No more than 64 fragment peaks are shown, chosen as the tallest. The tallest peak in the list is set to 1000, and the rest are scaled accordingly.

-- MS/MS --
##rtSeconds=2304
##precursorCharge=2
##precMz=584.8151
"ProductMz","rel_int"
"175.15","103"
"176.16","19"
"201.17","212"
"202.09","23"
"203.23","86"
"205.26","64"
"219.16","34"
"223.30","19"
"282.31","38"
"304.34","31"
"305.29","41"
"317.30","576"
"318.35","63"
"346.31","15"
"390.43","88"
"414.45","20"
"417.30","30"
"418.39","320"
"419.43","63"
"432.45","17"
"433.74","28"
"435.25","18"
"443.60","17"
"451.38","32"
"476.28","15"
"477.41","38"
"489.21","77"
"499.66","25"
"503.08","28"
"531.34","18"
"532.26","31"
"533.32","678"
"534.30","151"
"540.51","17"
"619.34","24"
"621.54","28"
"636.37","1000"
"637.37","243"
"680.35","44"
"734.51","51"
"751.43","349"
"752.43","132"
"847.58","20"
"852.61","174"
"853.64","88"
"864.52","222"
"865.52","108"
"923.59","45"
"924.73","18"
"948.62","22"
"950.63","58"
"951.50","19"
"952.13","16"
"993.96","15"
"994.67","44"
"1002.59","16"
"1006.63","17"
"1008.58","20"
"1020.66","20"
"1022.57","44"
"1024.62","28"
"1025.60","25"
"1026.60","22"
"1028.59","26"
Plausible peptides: {"(itraq8)-IDFGDAAR": "almost certain"}
Elemental formula: C44[13C]7H81N14[15N]O16 | Monoisotopic mass: 1167.6191 Da | Explained intensity: 69% | From protein: Guanine nucleotide-binding protein G(i) subunit alpha-1 (Gnai1, P10824)
Explained peaks:
m/z 636.37: y6+
m/z 533.32: b2+
m/z 317.30: y3+
m/z 751.43: y7+
m/z 418.39: b1+
m/z 637.37: y6+ isotope
m/z 852.61: b5+
m/z 534.30: b2+ isotope
m/z 752.43: y7+ isotope
m/z 175.15: y1+
m/z 853.64: b5+ isotope
m/z 390.43: a1+
m/z 419.43: b1+ isotope
m/z 923.59: b6+
m/z 680.35: b3+
m/z 994.67: b7+
m/z 619.34: y6-NH3+
m/z 924.73: b6+ isotope

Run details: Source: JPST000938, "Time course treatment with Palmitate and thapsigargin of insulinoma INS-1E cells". Origin (species): Rattus rattus. Protease used: trypsin. MS instrument: LTQ Orbitrap Velos | fragmentation: CID. Expect fragment mass errors of up to 0.5 m/z.